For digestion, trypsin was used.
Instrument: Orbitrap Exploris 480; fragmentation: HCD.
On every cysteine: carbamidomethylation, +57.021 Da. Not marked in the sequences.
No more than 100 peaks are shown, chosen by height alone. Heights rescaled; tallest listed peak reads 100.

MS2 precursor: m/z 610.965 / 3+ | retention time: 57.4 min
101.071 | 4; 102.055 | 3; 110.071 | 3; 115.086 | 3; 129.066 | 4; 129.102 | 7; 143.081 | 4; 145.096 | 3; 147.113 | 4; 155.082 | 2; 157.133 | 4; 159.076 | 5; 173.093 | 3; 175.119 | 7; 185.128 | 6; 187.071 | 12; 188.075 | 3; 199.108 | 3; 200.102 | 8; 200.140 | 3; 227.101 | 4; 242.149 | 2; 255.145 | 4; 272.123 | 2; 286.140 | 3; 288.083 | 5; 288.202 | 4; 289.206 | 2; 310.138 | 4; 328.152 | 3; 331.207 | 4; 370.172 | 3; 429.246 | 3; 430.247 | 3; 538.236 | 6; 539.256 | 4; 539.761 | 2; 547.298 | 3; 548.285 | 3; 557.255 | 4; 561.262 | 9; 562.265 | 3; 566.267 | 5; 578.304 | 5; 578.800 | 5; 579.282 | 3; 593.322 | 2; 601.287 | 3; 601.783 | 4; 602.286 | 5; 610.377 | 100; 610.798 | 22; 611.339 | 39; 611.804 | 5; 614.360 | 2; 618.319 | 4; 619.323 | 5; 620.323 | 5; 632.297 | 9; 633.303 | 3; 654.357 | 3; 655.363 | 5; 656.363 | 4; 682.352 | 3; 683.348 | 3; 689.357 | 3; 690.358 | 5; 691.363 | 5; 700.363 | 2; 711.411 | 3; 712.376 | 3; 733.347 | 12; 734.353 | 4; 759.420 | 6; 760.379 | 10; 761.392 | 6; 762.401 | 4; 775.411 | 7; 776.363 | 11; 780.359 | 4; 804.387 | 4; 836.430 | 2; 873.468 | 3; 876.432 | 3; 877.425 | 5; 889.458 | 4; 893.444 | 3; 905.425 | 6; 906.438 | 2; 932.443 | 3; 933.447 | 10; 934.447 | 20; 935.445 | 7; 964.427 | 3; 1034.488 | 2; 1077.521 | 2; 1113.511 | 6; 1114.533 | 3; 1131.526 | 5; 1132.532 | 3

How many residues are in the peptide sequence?
Its length is 19 residues.

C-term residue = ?
Arginine, i.e. R.

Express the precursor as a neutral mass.
The value is 1829.873 Da, the product of (m/z − 1.00728) and 3.

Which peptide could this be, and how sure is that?
1) LAATANSAPETATADDVGR [99%]

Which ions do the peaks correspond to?
733.347 y7; 561.262 y5; 632.297 y6; 175.119 y1; 185.128 b2; 1113.511 y11-H2O; 905.425 y9; 1131.526 y11; 602.286 y12++ M+1; 566.267 y11++; 157.133 a2; 601.783 y12++; 331.207 y3; 557.255 y11-H2O++; 804.387 y8; 310.138 int PET-H2O; 734.353 y7 M+1; 328.152 int PET; 102.055 imm(E); 370.172 int NSAP; 1132.532 y11 M+1; 682.352 b8-H2O; 562.265 y5 M+1; 633.303 y6 M+1; 700.363 b8; 272.123 int DVG; 1034.488 y10

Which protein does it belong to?
Altronate hydrolase/glucarate dehydratase (RL0521, Q1MLY9, Rhizobium johnstonii), residues 86 to 104 (shared; other genes: 2).

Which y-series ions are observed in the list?
y1, y3, y5, y6, y7, y8, y9, y10, y11 and y12.

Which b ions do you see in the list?
b2 and b8.